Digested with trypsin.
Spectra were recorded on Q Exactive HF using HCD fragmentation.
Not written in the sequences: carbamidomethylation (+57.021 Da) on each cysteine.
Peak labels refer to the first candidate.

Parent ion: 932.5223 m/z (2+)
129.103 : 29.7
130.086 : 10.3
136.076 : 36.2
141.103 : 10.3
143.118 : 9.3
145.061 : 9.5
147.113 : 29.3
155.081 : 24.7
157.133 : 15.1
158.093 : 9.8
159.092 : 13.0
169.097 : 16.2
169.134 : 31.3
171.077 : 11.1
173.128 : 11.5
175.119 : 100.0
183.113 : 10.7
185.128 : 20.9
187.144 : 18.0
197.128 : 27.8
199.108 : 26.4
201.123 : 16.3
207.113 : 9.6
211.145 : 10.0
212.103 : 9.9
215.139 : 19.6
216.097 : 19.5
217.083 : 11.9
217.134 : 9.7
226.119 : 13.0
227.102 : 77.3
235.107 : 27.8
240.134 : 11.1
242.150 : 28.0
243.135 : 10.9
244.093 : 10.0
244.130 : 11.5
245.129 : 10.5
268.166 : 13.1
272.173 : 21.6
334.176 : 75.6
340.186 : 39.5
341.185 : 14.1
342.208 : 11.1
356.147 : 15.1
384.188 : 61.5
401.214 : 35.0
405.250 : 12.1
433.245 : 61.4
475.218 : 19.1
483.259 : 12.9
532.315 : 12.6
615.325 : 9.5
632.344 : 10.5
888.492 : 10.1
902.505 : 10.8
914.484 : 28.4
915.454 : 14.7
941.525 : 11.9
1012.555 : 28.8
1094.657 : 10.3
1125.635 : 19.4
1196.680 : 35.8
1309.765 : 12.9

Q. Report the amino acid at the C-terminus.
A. Arginine [R].

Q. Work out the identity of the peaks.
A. y(1)-NH3 = 158.093; y(1) = 175.119; b(2) = 216.097; y(2) = 272.173; y(5) = 615.325; y(8) = 941.525; y(9) = 1012.555; y(10) = 1125.635; y(11) = 1196.680; y(12) = 1309.765

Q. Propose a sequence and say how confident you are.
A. NTPELIALAVNLTQNPR
Certainty: very high, 99%
Lower-ranked matches: n/a